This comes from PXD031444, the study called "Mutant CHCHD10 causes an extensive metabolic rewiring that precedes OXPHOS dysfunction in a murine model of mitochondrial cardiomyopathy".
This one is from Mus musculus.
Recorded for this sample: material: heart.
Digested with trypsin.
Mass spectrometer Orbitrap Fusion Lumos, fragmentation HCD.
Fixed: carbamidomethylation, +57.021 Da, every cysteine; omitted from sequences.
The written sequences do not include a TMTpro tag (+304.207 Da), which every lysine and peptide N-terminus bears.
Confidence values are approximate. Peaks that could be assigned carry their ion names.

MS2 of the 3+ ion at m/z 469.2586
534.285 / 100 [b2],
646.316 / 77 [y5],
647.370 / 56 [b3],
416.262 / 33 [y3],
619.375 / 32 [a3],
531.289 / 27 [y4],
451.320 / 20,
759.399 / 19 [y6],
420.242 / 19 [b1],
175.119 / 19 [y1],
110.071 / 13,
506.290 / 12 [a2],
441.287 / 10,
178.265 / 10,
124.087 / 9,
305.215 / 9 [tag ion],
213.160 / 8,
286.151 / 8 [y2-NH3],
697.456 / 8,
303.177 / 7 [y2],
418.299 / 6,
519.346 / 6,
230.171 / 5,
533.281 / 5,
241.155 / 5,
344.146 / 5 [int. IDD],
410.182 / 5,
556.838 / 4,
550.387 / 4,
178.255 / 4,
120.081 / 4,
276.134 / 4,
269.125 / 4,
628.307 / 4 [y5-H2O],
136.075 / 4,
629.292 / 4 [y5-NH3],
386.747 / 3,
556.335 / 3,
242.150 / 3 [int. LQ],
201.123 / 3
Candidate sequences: {"DNLIDDLQR": "firm"}
PTMs: only the fixed ones
Elemental formula: C53[13C]7H101N15[15N]2O21
Monoisotopic mass: 1404.7533 Da
Mass error: +0.4 ppm
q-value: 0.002
Protein match: Desmin (Des, P31001)
Residues: 180-188
Precursor neutral mass: 1404.754 Da